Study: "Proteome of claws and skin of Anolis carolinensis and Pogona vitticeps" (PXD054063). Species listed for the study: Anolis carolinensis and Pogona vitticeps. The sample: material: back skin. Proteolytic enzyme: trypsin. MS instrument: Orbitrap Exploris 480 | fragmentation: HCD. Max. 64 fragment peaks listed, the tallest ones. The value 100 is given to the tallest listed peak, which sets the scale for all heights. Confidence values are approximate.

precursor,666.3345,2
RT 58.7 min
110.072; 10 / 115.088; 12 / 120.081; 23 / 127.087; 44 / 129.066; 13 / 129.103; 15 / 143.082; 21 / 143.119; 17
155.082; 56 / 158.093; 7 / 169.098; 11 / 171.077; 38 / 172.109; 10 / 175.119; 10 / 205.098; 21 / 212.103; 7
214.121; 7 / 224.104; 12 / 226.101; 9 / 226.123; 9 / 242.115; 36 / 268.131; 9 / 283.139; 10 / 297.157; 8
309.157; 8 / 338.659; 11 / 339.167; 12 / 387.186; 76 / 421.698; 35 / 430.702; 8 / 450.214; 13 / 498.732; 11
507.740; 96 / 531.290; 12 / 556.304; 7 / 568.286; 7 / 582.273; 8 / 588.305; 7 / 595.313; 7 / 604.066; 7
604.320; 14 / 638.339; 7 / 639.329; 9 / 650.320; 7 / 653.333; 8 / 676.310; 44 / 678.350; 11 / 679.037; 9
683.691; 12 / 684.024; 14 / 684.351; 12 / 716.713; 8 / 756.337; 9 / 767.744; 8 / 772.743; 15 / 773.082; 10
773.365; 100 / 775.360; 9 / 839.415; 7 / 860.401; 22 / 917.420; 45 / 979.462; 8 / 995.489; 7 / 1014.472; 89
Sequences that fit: {"FGLPGSPPESMGR": "90%"}
Formula: C58H90N16O18S; Precursor mass error: +15.4 ppm; Intensity explained: 64%; Bonds covered: 8 of 12; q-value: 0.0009; Protein match: Rab GDP dissociation inhibitor (GDI2, A0ABM5GLL2); Protein positions: 172-184; Measured neutral mass: 1330.654 Da; Stretches of unproven order: F1-G2, P8-E9, S10-G12
Peak identities: 120.081 Imm-F; 127.087 int(PG-28); 155.082 int(PG); 158.093 y1-17; 175.119 y1; 205.098 b2; 224.104 int(PGS-18); 242.115 int(PGS); 338.659 y6^2+; 339.167 int(PGSP); 387.186 y7^2+; 421.698 y8-18^2+; 430.702 y8^2+; 450.214 y4; 498.732 y10-18^2+; 507.740 y10^2+; 676.310 y6; 756.337 y7-17; 773.365 y7; 860.401 y8; 917.420 y9; 1014.472 y10